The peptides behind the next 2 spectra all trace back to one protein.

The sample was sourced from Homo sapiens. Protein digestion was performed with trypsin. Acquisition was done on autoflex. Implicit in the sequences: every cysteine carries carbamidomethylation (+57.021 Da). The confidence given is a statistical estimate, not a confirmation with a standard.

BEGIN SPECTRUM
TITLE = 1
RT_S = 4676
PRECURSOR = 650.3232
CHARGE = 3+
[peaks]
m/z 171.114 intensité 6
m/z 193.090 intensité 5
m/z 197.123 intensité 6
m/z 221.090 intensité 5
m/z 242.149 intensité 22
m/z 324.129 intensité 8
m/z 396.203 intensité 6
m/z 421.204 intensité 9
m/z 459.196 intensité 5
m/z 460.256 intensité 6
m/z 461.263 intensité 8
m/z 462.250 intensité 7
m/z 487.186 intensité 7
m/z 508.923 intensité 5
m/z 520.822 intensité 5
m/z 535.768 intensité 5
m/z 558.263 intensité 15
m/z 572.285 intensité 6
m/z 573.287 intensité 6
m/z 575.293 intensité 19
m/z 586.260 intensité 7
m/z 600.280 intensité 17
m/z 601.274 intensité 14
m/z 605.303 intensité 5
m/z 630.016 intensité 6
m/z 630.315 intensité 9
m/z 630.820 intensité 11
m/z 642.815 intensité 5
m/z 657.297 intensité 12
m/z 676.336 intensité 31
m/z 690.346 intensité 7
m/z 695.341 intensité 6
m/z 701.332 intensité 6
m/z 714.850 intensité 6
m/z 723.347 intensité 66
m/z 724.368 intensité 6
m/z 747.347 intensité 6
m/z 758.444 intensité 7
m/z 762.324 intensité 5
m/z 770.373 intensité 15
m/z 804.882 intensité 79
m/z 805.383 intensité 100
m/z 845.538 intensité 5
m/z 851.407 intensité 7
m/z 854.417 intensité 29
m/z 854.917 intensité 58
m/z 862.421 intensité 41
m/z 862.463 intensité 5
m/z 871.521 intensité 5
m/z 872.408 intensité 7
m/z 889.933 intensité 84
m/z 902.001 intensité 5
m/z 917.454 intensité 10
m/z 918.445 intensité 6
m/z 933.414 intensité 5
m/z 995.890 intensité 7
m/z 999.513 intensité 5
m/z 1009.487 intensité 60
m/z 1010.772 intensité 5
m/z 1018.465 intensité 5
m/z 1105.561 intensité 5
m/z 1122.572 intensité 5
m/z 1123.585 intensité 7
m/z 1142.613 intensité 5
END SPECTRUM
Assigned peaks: y(4) (575.293), y(5) (676.336), y(6) (862.421), y(7) (1009.487), y(8) (1122.572), y(9)++ (630.315), y(11)++ (723.347), y(12)++ (804.882), y(13)++ (854.417), y(14)++ (889.933), b(2) (171.114), b(3) (242.149), b(7) (690.346), y(4)-NH3 (558.263), internal-YG (221.090), internal-GEH (324.129), y(9)++ M+1 (630.820), y(12)++ M+1 (805.383), y(13)++ M+1 (854.917), y(8) M+1 (1123.585)
Match: GLAVYGEHIFWTDWVR
Conf.: 99%
Other candidates: nothing close

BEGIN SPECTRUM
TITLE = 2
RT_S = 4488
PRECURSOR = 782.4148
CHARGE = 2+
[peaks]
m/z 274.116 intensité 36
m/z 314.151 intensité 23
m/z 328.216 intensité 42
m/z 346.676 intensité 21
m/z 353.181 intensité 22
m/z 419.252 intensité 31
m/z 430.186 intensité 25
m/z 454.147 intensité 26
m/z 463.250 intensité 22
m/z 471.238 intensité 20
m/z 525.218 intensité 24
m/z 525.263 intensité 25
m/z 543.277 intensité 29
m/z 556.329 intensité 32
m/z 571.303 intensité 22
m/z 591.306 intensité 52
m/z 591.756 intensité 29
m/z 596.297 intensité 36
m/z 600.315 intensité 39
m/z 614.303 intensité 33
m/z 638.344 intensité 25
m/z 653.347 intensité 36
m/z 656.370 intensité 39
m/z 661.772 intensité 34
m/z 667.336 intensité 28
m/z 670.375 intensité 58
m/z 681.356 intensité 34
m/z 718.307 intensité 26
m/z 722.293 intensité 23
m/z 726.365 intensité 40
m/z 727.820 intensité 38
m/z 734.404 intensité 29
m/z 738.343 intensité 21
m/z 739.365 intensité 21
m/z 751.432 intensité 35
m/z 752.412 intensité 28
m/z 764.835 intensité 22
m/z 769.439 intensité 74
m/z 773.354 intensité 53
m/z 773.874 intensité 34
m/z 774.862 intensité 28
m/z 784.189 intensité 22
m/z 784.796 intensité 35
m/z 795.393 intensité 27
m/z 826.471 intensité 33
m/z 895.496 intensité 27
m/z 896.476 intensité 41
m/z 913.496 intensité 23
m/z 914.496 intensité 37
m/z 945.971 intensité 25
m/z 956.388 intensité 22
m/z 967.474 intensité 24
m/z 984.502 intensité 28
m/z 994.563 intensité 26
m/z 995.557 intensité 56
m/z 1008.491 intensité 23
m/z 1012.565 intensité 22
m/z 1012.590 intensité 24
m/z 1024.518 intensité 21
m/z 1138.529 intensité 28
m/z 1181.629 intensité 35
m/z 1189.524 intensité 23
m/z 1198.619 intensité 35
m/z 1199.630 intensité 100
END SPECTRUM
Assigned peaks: y(8) (795.393), y(10) (1008.491), b(5) (556.329), b(6) (670.375), b(7) (769.439), b(8) (826.471), b(9) (913.496), b(10) (1012.565), b(12) (1198.619), b(6)-NH3 (653.347), b(7)-H2O (751.432), b(7)-NH3 (752.412), b(9)-H2O (895.496), b(9)-NH3 (896.476), b(10)-H2O (994.563), b(10)-NH3 (995.557)
Match: ITIVENVGSVEGLAY
Conf.: 99%
Other candidates: nothing close

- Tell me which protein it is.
  Prolow-density lipoprotein receptor-related protein 1 (LRP1, Q07954).